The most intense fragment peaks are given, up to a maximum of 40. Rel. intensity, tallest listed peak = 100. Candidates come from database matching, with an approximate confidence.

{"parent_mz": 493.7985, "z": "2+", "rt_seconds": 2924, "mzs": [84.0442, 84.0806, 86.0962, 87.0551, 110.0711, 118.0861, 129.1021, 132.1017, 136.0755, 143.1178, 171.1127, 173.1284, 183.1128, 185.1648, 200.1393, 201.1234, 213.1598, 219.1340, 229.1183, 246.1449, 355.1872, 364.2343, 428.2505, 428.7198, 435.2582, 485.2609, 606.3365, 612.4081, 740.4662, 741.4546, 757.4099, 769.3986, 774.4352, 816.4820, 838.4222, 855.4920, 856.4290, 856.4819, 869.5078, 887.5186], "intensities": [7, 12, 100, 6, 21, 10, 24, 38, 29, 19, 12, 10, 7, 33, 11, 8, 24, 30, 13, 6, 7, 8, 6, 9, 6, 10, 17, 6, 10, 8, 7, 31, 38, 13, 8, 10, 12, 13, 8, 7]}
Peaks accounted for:
132.1017 y1
246.1449 y2
774.4352 y7
887.5186 y8
213.1598 b2
612.4081 b6
741.4546 b7
855.4920 b8
428.2505 b8++
229.1183 y2-NH3
757.4099 y7-NH3
869.5078 y8-H2O
435.2582 y8-H2O++
185.1648 a2
173.1284 int(VT-CO)
183.1128 int(VT-H2O)
200.1393 int(AK)
201.1234 int(VT)
84.0442 immonium E-H2O
84.0806 immonium K-NH3
86.0962 immonium L/I
87.0551 immonium N
Plausible peptides: {"VLAKVTENL": 0.99}
Formula: C44H79N11O14
Bond coverage: 5 of 8
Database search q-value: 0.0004
Protein match: Myb-binding protein 1A (MYBBP1A, Q9BQG0)
Protein positions: 1059-1067
Neutral mass: 985.582 Da
Order taken from the database: A3-T6
Probably mixed in: ILHNGAYSL [z=2] - y2 219.1340, b3 364.2343, b6 606.3365, b7 769.3986, b8 856.4290

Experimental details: Taxon: Homo sapiens. Experimental condition: run type: fraction series; strain: SK-N-MC expressing HLA-A*02:01; material: cells; health: Ewing sarcoma; treatment: interferon gamma; dose: 100 IU/mL; time: 24 h; extract: HLA class I peptides (bb7.2 immunoprecipitation); fraction: 7. Digestion enzyme: none used. Instrument: Orbitrap Fusion (fragmentation by HCD).